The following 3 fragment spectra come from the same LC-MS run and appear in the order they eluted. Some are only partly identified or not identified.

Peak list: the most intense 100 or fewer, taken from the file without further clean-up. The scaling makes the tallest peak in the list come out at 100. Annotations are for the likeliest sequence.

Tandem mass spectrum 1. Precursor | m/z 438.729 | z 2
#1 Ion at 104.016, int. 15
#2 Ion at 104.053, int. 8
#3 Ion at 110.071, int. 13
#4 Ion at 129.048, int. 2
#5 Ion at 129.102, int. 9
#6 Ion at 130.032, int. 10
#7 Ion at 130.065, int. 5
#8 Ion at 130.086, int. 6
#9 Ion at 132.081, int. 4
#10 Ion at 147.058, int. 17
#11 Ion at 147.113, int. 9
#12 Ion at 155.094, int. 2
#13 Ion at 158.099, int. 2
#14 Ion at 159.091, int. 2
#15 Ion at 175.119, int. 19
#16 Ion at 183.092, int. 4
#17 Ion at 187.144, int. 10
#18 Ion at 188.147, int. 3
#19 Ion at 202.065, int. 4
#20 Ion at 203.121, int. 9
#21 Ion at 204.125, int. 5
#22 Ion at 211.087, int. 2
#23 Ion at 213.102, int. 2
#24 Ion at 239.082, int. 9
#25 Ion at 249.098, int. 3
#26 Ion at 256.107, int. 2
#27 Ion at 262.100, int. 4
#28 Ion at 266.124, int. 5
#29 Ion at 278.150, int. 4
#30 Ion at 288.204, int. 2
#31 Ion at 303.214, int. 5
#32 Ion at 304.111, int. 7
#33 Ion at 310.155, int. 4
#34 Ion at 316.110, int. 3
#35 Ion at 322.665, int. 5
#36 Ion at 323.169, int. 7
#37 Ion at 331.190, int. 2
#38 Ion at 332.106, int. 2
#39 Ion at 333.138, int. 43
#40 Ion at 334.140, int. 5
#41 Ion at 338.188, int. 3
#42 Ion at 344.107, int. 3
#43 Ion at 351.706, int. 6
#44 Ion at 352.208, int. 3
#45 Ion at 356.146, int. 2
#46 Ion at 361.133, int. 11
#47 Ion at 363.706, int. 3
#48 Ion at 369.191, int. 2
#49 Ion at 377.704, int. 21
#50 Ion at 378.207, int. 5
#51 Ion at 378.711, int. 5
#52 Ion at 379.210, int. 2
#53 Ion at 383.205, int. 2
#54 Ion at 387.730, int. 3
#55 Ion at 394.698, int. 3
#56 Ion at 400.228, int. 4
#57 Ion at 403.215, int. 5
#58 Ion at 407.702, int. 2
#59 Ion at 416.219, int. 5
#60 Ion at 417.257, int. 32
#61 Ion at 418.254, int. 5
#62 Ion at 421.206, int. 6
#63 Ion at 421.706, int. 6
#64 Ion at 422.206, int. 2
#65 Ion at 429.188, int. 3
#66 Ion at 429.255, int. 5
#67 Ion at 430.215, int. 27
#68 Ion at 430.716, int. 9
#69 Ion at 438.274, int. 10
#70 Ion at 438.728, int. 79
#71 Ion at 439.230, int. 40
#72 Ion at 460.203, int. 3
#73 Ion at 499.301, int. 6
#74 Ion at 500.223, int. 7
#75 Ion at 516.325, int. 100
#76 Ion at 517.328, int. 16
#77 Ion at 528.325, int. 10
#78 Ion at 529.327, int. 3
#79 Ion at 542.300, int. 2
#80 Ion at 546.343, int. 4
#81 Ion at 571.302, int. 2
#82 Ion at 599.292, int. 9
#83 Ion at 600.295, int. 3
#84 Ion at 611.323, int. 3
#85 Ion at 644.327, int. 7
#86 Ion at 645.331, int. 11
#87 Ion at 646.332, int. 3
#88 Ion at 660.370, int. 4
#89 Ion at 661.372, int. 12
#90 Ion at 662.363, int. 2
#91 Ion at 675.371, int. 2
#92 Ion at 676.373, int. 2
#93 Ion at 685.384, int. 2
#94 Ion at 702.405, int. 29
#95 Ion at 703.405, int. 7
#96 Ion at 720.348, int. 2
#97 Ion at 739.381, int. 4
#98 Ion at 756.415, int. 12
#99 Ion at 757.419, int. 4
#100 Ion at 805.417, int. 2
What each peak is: y1 at 147.113, y2 at 278.150, y5 at 611.323, y6 at 739.381, b2 at 266.124, b3 at 429.188, b4 at 500.223, b5 at 599.292, y1-H2O at 129.102, y1-NH3 at 130.086, b2-NH3 at 249.098, imm(M) at 104.053, imm(H) at 110.071, b5+i at 600.295
Call: HQYAVMK
Confidence: fair, 75%
Observed mass: 875.443 Da

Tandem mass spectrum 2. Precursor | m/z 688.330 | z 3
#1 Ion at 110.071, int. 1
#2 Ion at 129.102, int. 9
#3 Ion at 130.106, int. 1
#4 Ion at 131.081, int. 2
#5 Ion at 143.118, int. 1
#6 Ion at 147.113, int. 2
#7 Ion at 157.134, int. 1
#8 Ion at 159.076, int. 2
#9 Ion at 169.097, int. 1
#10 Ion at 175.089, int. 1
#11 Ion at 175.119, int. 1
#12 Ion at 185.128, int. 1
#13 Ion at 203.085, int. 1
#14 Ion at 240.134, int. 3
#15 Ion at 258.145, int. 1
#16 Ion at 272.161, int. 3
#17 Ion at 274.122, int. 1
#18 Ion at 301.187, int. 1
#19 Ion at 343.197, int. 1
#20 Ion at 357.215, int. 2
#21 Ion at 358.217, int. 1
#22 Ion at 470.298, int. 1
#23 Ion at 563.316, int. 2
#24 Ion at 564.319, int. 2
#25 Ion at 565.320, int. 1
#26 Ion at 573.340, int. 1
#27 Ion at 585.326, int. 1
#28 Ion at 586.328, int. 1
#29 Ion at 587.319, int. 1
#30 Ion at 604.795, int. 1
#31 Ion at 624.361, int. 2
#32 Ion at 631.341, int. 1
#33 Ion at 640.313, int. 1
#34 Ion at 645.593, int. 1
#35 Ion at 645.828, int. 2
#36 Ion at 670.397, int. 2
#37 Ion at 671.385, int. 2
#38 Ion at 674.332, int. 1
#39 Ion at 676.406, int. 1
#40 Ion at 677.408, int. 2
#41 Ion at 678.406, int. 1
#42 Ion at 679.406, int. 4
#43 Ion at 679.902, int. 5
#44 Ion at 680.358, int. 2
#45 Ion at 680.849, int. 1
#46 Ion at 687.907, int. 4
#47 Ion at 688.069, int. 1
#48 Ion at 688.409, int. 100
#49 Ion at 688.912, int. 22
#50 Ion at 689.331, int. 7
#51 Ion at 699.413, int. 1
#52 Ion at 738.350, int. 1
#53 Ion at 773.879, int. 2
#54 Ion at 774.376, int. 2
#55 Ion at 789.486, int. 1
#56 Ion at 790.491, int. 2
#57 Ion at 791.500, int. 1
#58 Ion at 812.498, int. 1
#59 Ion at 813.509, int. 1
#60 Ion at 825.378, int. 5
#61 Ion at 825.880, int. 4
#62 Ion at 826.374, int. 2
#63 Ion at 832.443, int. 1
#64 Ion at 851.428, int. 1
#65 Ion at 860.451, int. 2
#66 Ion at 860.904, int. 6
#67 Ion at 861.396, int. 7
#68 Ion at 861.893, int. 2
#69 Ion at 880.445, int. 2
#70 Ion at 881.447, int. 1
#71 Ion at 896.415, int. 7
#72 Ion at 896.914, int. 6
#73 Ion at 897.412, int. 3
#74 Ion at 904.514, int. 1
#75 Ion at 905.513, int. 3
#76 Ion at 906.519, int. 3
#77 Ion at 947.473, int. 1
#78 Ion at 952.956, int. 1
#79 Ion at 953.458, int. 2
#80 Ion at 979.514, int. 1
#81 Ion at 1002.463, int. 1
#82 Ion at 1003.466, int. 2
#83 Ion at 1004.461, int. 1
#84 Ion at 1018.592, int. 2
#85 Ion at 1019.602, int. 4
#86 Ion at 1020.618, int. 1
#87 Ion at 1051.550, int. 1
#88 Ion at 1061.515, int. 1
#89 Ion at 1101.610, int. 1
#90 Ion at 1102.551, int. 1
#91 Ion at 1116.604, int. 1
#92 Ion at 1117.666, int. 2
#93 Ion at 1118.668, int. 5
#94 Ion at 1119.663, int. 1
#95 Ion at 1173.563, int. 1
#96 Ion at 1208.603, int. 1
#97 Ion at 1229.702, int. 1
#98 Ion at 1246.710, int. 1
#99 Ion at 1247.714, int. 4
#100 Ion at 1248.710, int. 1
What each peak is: none
Call: unidentified
Observed mass: 2061.968 Da

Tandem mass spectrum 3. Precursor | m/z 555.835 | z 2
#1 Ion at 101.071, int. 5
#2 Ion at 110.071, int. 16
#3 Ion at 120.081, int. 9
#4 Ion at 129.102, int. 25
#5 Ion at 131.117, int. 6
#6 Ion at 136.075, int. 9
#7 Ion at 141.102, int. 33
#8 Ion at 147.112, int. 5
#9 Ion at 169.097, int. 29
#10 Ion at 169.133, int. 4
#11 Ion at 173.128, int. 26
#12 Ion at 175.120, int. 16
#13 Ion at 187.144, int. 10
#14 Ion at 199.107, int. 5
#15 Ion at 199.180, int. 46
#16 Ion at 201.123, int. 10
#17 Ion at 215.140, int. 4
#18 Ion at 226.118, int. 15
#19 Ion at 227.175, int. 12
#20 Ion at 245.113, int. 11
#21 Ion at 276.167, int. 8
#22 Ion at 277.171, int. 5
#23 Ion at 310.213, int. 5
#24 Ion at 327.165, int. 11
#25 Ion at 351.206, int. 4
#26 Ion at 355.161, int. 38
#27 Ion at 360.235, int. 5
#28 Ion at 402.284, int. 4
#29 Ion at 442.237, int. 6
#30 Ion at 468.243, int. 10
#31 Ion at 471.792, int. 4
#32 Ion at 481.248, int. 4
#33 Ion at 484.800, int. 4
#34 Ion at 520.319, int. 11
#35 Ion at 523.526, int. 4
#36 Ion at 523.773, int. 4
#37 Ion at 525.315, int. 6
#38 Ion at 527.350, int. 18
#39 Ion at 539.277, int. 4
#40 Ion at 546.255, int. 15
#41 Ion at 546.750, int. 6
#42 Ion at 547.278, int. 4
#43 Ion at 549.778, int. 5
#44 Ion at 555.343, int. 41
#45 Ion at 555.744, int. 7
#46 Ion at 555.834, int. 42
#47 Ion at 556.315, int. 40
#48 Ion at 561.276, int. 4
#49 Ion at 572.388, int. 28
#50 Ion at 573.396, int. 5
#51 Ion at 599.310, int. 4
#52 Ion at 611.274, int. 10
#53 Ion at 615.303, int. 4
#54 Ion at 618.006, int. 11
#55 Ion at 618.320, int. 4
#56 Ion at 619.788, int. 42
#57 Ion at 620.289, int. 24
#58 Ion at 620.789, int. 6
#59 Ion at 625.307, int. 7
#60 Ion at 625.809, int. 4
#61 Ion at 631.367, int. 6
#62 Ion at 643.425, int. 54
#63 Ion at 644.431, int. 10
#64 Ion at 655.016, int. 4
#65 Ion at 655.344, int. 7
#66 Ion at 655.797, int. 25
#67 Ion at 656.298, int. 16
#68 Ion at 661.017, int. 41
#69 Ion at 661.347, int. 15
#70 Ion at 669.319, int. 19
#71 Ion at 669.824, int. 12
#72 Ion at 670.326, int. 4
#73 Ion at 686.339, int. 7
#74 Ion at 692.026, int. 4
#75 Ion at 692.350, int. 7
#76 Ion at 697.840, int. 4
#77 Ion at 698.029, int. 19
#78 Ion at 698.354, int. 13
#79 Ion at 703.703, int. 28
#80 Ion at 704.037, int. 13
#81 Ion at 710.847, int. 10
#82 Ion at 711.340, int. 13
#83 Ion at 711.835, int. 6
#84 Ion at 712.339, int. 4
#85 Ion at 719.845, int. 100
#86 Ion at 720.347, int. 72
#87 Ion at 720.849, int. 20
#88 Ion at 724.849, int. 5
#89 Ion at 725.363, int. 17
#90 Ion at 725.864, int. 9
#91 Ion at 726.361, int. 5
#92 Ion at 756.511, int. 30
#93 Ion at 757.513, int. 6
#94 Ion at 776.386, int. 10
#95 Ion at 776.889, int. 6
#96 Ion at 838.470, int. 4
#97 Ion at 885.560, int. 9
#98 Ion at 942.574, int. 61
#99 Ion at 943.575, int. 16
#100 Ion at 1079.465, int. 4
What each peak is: y1 at 175.120, y3 at 402.284, y5 at 572.388, y6 at 643.425, y7 at 756.511, y8 at 885.560, y9 at 942.574, y9(2+) at 471.792, b2 at 169.097, b3 at 226.118, b4 at 355.161, b5 at 468.243, b6 at 539.277, a2 at 141.102, a4 at 327.165, prec(2+) at 555.834, y5+i at 573.396, y6+i at 644.431, y7+i at 757.513, y9+i at 943.575
Call: (+26.02)-AAGEIAGLKVR
Confidence: tentative, 40%
Observed mass: 1109.655 Da

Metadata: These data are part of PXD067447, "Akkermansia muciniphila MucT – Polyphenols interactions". In terms of species, the sample is from Akkermansia muciniphila ATCC BAA-835. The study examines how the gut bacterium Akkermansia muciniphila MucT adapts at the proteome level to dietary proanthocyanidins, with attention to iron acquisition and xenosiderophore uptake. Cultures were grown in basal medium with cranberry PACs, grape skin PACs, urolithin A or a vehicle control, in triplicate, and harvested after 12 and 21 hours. The sample: strain: MucT (ATCC BAA-835); material: cells; medium: basal medium; treatment: vehicle control; time: 21 h. Protein digestion was performed with trypsin. Spectra were recorded on Orbitrap Exploris 480 using HCD fragmentation.